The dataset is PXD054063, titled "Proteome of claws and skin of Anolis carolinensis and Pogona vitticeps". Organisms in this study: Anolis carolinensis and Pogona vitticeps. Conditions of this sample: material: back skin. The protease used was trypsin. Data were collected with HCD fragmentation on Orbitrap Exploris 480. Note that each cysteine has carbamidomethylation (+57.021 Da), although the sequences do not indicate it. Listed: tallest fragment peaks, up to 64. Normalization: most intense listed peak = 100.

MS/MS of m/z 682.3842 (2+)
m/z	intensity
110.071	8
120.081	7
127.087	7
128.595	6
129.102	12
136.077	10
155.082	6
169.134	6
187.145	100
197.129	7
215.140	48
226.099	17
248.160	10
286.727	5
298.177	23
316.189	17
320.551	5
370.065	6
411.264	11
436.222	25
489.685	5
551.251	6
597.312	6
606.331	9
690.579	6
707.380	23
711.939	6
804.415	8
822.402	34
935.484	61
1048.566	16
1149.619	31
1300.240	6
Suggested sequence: TLTLLDTGIGMTK
Match confidence: 50%
Other possibilities: TLTLIDTGIGMTK (50%)
Measured neutral mass: 1362.754 Da
Peak annotations (top candidate): 187.145 -> a2, 935.484 -> y9, 215.140 -> b2, 822.402 -> y8, 1149.619 -> y11, 436.222 -> y4, 707.380 -> y7, 298.177 -> b3-18, 316.189 -> b3, 1048.566 -> y10, 129.102 -> y1-18, 411.264 -> b4-18, 248.160 -> y2, 606.331 -> y6, 197.129 -> b2-18